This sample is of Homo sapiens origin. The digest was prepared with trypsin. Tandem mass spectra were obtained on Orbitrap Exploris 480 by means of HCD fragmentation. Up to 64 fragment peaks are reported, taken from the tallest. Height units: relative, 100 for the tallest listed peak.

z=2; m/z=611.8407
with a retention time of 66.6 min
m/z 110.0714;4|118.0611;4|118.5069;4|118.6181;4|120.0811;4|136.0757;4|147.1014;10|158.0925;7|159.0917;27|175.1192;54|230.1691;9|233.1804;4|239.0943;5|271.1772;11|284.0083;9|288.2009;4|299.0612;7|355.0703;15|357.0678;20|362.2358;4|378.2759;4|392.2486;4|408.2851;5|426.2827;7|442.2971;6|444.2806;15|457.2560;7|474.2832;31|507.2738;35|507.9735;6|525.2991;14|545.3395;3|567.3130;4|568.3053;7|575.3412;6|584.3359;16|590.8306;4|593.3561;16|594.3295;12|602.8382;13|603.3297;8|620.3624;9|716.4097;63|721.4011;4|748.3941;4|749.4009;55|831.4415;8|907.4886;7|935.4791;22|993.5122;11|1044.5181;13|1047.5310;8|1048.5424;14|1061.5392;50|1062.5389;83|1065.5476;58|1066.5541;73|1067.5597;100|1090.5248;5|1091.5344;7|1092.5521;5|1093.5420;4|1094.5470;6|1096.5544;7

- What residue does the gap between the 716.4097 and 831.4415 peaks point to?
  Spacing 115.0318 -> aspartate (D), residue mass 115.0269.

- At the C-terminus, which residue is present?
  Arginine (R)

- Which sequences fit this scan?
  * (+304.21)-SDLEWLR	99%

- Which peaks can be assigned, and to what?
  158.0925,y1-NH3
159.0917,imm W
175.1192,y1
271.1772,y2-NH3
288.2009,y2
392.2486,b1
457.2560,y3-NH3
474.2832,y3
507.2738,b2
602.8382,precursor-H2O^2
603.3297,y4
620.3624,b3
716.4097,y5
721.4011,a4
749.4009,b4
831.4415,y6
907.4886,a5
935.4791,b5

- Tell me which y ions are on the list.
  y1, y2, y3, y4, y5 and y6.

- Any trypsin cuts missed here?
  None present.

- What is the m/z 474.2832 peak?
  The signal at m/z 474.2832 is annotated y3: the last 3 residues (WLR), charge 1+.